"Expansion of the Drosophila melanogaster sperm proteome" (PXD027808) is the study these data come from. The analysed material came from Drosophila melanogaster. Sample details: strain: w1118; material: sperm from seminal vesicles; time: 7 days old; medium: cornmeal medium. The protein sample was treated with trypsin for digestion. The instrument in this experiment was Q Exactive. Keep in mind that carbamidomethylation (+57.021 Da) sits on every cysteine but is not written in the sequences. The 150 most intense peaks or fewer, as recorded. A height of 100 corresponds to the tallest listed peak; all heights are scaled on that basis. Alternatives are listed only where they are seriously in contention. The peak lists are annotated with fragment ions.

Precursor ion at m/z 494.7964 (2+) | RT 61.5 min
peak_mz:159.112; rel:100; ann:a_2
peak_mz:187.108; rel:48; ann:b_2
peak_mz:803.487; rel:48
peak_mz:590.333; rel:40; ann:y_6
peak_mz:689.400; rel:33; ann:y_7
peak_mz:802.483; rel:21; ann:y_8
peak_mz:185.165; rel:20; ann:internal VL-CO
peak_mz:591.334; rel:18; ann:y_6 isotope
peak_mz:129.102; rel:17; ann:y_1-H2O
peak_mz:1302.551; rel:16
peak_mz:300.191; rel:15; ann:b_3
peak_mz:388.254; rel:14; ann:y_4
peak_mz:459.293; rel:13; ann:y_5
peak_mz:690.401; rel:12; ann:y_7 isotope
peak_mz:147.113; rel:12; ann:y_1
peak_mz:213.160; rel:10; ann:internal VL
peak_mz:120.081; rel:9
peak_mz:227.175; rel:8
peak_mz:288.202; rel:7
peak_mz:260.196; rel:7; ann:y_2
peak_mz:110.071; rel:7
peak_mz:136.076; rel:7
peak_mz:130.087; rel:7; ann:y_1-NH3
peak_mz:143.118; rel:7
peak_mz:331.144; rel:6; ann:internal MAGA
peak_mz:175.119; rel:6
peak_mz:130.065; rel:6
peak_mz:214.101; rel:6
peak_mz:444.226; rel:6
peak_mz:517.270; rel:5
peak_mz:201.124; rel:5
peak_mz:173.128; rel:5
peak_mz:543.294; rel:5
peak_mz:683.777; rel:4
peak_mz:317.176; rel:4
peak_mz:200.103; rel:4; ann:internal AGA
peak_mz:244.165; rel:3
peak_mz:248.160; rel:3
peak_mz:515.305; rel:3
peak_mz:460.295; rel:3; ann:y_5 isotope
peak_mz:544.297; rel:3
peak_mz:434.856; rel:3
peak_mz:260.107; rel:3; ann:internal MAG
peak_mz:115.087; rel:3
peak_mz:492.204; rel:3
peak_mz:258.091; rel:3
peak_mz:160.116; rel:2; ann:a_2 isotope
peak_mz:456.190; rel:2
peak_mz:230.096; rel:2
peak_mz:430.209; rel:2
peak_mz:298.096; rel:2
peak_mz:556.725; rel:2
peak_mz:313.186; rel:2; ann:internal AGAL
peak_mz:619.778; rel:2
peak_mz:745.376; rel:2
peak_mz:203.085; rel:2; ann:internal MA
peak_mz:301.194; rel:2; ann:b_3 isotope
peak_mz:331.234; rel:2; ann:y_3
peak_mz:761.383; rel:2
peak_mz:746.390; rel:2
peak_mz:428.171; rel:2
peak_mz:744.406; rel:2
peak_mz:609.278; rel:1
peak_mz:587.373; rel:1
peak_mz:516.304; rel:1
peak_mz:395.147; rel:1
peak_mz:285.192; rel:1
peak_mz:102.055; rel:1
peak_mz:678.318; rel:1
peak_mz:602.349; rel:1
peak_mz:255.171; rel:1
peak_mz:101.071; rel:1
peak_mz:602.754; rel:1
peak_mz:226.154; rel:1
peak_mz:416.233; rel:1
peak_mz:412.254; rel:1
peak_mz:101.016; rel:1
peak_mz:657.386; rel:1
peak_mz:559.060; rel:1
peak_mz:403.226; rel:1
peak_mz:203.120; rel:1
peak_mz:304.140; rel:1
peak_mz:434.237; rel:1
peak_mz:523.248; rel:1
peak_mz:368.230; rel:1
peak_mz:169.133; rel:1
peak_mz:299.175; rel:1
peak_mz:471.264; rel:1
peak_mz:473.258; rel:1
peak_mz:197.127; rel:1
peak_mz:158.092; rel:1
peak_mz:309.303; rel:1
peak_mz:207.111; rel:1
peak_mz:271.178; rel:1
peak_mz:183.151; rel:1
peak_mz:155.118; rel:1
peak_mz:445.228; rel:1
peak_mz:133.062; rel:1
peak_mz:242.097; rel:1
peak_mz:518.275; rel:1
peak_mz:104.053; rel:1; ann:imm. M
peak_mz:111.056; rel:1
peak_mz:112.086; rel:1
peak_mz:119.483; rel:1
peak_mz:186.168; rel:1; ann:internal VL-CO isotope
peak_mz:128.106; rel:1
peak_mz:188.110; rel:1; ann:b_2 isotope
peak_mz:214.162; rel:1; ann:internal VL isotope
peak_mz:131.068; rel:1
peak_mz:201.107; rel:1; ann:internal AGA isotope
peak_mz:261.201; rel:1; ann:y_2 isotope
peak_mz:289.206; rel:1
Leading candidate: SVLVMAGALK
P(correct): 0.99
Precursor error: -0.4 ppm | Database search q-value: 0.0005 | Protein match: Dynein heavy chain at 16F (Dhc16F, Q9VWZ3) | Residues: 1590-1599 | Precursor neutral mass: 987.578 Da | Stretches of unproven order: S1-V2